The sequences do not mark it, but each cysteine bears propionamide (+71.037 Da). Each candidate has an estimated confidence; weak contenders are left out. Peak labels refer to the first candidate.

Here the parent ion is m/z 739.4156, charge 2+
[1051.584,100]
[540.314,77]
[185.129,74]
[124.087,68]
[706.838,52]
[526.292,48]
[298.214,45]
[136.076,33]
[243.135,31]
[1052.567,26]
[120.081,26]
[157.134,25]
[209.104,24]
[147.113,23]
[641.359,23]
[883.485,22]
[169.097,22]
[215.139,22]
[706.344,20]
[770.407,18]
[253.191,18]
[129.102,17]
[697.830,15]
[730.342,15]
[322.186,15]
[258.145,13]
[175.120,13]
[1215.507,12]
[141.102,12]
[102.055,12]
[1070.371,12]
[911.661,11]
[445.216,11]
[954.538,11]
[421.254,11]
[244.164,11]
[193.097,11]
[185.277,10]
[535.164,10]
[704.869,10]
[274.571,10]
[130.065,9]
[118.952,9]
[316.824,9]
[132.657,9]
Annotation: 102.055 [immonium E], 129.102 [y(1)-H2O], 141.102 [internal PA-CO], 147.113 [y(1)], 157.134 [a(2)], 169.097 [internal PA], 185.129 [b(2)], 215.139 [internal LE-CO], 243.135 [internal LE], 298.214 [b(3)], 526.292 [y(10)++], 540.314 [y(5)], 641.359 [y(6)], 770.407 [y(7)], 883.485 [y(8)], 954.538 [y(9)], 1051.584 [y(10)]
Candidate: ALLEPALETPPQAK
Probability: 99%
Other contenders: none close
PTMs: none | Formula: C67H112N16O21 | Intensity explained: 54% | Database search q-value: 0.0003 | Organism: Bos taurus | Precursor neutral mass: 1476.817 Da | Residues the ladder does not order: A1-L2, P10-A13

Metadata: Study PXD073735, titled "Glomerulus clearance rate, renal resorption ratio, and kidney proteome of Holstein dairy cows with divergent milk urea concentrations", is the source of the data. The sample was sourced from Bos taurus. Recorded for this sample: strain: German Holstein; material: kidney cortex and medulla; medium: total mixed ration, 15% crude protein. The peptides come from proteins digested with trypsin. The mass spectrometer used for acquisition was Q Exactive HF.